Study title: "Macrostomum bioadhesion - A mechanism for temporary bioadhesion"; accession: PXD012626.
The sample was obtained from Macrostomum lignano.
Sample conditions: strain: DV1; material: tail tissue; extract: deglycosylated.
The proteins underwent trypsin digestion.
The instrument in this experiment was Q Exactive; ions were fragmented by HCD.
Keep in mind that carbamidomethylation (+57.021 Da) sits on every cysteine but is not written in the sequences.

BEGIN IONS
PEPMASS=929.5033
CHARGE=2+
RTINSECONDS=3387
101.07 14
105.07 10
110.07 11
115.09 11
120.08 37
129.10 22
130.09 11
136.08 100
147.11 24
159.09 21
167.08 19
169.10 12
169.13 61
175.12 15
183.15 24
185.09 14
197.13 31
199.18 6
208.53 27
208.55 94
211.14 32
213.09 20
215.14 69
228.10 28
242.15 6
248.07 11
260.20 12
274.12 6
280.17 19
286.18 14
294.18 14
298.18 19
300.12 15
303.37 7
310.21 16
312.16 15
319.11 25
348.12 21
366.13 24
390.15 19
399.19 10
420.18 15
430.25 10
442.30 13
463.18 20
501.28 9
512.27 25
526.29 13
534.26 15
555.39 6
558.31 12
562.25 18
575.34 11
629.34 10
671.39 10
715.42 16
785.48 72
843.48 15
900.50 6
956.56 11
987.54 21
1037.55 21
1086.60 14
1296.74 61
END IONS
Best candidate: YSDPVPLVSDPLSLDIK [highly likely]
Modified residues: none
Formula: C85H136N18O28
Precursor mass error: +8.0 ppm
Explained intensity: 43%
Backbone bonds with an ion: 10 of 16
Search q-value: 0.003
Precursor neutral mass: 1856.992 Da
Stretches of unproven order: Y1-D3, P6-L7, P11-L12, S13-D15
Fragment assignments: y_1-18 at 129.10, y_1-17 at 130.09, Imm-Y at 136.08, y_1 at 147.11, y_2 at 260.20, int. PLS-18 at 280.17, int. PVP at 294.18, int. PLS at 298.18, int. SDP at 300.12, int. VPL at 310.21, int. DPV at 312.16, b_3-18 at 348.12, b_3 at 366.13, int. SDPV at 399.19, b_4 at 463.18, int. PLVSD at 512.27, int. PLSLD at 526.29, a_5 at 534.26, b_5 at 562.25, y_5 at 575.34, y_7 at 785.48, y_8 at 900.50, y_9 at 987.54, y_10 at 1086.60, y_12 at 1296.74